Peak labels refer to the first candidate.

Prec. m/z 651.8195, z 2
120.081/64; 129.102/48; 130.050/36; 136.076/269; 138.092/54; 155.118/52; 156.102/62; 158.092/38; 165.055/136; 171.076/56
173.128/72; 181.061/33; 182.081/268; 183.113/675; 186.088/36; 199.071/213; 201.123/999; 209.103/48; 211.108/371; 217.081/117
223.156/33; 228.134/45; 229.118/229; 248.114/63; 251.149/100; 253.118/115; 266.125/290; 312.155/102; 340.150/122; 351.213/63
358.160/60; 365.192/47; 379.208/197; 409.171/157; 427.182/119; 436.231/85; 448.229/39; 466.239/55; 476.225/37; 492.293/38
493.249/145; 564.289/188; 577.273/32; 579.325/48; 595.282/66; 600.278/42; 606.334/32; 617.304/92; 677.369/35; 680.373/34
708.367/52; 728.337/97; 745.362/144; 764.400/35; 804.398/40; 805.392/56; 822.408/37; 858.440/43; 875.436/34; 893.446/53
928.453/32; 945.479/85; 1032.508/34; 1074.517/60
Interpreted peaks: y1 (182.081), y2 (253.118), y5 (617.304), y7 (745.362), y8 (858.440), y9 (945.479), y10 (1074.517), b2 (229.118), b3 (358.160), y5-NH3 (600.278), y7-NH3 (728.337), y9-NH3 (928.453), b2-H2O (211.108), b3-H2O (340.150), b4-H2O (427.182), b10-H2O (1032.508), a2 (201.123), internal NA-CO (158.092), internal NA (186.088), internal ES-H2O (199.071), internal AH (209.103), internal ES (217.081), internal HL-CO (223.156), internal LN (228.134), internal HL (251.149), internal GAH (266.125), internal HLN (365.192), internal IGAH (379.208), internal AHLN (436.231), imm(Y) (136.076)
What it could be:
#1 EVESIGAHLNAY, 99%
Theoretical neutral mass: 1301.6252 Da | Precursor error: -0.6 ppm | Source protein: Cytochrome b-c1 complex subunit 1, mitochondrial (Uqcrc1, Q9CZ13) | Residues: 112-123 | Protein's organism: Mus musculus | Observed mass: 1301.624 Da | Cleavage: one end was not made by the enzyme

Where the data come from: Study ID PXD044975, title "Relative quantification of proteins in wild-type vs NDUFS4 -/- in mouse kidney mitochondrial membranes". The sample derives from Mus musculus. Sample conditions: material: kidney mitochondrial membranes; genotype: Ndufs4 knockout (-/-); health: Leigh syndrome model; time: age 4-5 weeks. Digested with trypsin. Fragmentation: HCD; instrument: Q Exactive HF.